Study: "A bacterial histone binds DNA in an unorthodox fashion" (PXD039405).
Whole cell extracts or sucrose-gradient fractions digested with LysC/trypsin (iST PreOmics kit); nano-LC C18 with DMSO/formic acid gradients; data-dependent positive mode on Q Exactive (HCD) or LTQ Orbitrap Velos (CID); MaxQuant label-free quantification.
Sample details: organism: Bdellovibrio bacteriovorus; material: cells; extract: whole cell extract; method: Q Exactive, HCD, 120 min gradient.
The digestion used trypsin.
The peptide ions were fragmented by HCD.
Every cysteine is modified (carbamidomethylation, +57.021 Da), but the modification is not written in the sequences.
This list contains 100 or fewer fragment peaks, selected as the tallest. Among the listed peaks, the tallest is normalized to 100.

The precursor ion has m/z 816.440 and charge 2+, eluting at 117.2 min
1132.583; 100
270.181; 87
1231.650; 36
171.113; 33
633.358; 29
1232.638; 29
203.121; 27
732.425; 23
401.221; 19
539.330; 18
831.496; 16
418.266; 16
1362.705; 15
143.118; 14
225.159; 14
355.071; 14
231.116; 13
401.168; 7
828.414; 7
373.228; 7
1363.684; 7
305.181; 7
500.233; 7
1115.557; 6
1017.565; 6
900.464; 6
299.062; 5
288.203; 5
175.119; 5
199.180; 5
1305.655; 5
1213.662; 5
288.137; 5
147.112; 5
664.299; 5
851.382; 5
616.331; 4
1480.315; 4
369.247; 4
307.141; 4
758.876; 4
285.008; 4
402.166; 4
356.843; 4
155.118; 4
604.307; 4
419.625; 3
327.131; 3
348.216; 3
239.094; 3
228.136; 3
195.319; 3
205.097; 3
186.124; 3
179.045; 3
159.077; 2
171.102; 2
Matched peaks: y1 at 147.112, y3 at 305.181, y4 at 418.266, y6 at 633.358, y7 at 732.425, y8 at 831.496, y10 at 1017.565, y11 at 1132.583, y12 at 1231.650, y12²⁺ at 616.331, y13 at 1362.705, b2 at 171.113, b3 at 270.181, b4 at 401.221, y11-NH3 at 1115.557, a2 at 143.118, a4 at 373.228, internal GT at 159.077, internal VM-CO at 203.121, internal VM at 231.116, internal VN(deam)GE at 401.168
Interpretation: GLVMVN(deam)GEVVSQLGTK
P(correct): 99%
Formula: C70H122N18O24S; Monoisotopic mass: 1630.8600 Da; Bonds covered: 11 of 15; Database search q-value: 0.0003; Source protein: Pseudouridylate synthase (B9G79_09250, A0A1Z3N8H0); Position in protein: 31-46; Organism: Bdellovibrio bacteriovorus; Precursor neutral mass: 1630.865 Da; Residues the ladder does not order: G1-L2, G7-E8, S11-Q12, G14-T15